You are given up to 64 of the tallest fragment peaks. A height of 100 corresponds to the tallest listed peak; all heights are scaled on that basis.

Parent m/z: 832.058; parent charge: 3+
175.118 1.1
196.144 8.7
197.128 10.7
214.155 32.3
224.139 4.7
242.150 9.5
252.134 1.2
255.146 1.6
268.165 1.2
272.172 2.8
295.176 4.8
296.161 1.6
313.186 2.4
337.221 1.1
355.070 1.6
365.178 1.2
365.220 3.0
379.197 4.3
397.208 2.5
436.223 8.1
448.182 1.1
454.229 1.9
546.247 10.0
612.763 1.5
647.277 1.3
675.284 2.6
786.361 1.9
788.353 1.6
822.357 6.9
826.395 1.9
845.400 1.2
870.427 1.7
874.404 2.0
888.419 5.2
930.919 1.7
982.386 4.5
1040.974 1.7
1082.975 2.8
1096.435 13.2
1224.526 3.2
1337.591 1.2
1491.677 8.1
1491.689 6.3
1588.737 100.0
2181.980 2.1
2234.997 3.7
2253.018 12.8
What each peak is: 175.118: y1, 214.155: a2, 224.139: b2-H2O, 242.150: b2, 252.134: internal-PPG, 255.146: y2-NH3, 268.165: internal-PGI, 272.172: y2, 295.176: b3-H2O, 296.161: b3-NH3, 313.186: b3, 365.220: internal-PPGI, 397.208: b4-NH3, 454.229: b5-NH3, 546.247: y5, 612.763: y10^2+, 675.284: y6, 786.361: y14-NH3^2+, 788.353: b8-NH3, 822.357: y7, 826.395: prec-NH3^3+, 845.400: y15^2+, 888.419: b9-H2O, 930.919: y17^2+, 982.386: y8, 1040.974: y19^2+, 1082.975: y20-NH3^2+, 1096.435: y9, 1224.526: y10, 1337.591: y11, 1491.689: y13, 1588.737: y14, 2181.980: y20, 2234.997: y21-H2O, 2253.018: y21
ID: QIATGYNGTPPGIKNC(cam)FEGGC(cam)PR, 99%
Modifications: carbamidomethylation on C16 and carbamidomethylation on C21
Chemical formula: C106H164N32O34S2
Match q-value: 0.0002
From protein: Putative CMP/dCMP deaminase zinc-binding (NVIE_018420, A0A060HKT7)
Taxon: Nitrososphaera viennensis
Neutral mass: 2493.152 Da
Order not shown by the fragments: Q1-I2, G5-Y6, N7-G8, P11-G12, G19-C21

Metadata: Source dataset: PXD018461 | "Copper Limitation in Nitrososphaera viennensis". The sample was obtained from Nitrososphaera viennensis EN76. Conditions of this sample: strain: EN76; material: cells; treatment: copper limitation (TETA chelator); time: 13 days; extract: TRIzol protein extract. Proteins were subjected to digestion with trypsin. Acquisition was done on Q Exactive Plus. Fragment m/z values are singly charged equivalents where a charge could be assigned, and as recorded otherwise.